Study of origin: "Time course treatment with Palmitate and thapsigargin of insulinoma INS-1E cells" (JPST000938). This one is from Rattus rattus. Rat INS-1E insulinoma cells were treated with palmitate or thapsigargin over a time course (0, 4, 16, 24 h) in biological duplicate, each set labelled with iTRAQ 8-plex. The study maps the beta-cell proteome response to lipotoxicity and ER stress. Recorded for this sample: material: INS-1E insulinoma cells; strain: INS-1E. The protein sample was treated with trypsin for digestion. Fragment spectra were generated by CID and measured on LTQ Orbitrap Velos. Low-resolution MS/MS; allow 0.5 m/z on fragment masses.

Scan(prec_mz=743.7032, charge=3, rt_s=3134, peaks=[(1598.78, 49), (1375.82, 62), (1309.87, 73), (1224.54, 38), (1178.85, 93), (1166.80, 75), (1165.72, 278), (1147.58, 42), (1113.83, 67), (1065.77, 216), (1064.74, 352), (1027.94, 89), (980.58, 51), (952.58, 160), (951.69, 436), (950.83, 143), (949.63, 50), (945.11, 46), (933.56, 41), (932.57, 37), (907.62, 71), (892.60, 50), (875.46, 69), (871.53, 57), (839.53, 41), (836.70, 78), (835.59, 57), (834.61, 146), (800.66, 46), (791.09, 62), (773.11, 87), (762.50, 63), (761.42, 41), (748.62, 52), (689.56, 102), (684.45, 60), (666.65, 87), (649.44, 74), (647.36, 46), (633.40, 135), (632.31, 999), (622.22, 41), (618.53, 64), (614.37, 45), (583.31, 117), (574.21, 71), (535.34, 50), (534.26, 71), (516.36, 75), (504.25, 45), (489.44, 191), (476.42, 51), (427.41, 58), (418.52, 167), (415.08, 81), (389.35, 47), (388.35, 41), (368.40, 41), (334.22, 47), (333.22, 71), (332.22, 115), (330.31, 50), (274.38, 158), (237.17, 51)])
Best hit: [+304.2054]-LAEAFDITDDSDPFNVR (prob. 0.99)
Modified residues: an iTRAQ 8-plex tag on the N-terminus
Precursor mass error: -1.2 ppm
Explained intensity: 59%
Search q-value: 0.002
Neutral mass: 2228.088 Da
Fragment ions: 274.38 [y(2)], 388.35 [y(3)], 834.61 [y(7)], 949.63 [y(8)], 1165.72 [y(10)], 418.52 [b(1)], 489.44 [b(2)], 618.53 [b(3)], 689.56 [b(4)], 836.70 [b(5)], 951.69 [b(6)], 1064.74 [b(7)], 1027.94 [b(16)^2], 932.57 [y(8)-NH3], 1375.82 [y(12)-H2O], 583.31 [y(10)^2 or b(8)^2], 632.31 [b(9)-H2O^2 or y(5)], 835.59 [y(7)+i], 952.58 [b(6)+i], 1065.77 [b(7)+i], 1166.80 [y(10)+i]